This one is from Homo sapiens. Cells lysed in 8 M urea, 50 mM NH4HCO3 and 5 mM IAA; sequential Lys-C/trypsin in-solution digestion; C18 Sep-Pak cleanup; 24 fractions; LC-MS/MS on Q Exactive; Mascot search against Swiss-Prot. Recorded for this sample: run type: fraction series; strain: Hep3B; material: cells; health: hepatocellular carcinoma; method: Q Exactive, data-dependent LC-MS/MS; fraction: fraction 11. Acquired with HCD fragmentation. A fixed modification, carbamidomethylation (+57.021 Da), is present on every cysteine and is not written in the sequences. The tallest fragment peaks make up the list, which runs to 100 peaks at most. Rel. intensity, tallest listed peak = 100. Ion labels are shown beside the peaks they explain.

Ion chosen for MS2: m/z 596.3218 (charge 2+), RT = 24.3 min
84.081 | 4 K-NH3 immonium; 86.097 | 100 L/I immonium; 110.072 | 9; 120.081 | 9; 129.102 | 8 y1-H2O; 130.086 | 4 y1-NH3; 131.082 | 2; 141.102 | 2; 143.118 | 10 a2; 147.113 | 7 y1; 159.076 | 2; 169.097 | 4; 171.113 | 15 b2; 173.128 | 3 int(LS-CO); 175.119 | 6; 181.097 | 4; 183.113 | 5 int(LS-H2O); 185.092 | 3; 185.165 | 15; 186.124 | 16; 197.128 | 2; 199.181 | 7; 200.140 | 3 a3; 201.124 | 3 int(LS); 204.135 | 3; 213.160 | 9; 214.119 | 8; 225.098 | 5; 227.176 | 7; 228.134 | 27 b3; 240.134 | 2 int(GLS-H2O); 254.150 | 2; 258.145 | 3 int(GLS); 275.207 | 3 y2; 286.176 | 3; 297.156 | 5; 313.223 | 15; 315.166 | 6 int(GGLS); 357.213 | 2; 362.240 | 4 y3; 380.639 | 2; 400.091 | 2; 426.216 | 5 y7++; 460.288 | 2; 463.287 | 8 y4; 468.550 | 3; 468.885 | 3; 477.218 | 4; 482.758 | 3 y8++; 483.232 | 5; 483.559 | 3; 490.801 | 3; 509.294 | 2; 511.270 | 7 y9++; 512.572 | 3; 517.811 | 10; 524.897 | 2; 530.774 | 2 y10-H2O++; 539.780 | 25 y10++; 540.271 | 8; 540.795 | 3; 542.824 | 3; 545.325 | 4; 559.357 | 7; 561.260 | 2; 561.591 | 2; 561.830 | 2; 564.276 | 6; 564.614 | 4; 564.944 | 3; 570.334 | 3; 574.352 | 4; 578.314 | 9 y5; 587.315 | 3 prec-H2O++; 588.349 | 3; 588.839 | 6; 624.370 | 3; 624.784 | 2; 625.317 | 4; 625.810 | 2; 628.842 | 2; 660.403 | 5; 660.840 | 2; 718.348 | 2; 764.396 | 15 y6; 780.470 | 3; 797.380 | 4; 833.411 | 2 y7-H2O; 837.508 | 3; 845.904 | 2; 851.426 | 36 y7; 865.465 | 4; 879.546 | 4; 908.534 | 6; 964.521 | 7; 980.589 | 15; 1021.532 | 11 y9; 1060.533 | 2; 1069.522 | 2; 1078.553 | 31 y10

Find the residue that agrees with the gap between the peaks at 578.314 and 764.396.
The residue matching the gap of 186.082 is tryptophan (W), residue mass 186.079.

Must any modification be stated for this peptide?
None to report.

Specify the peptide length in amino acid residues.
11 amino acid residues.

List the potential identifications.
IGGLSWDTSKK
Certainty: 99%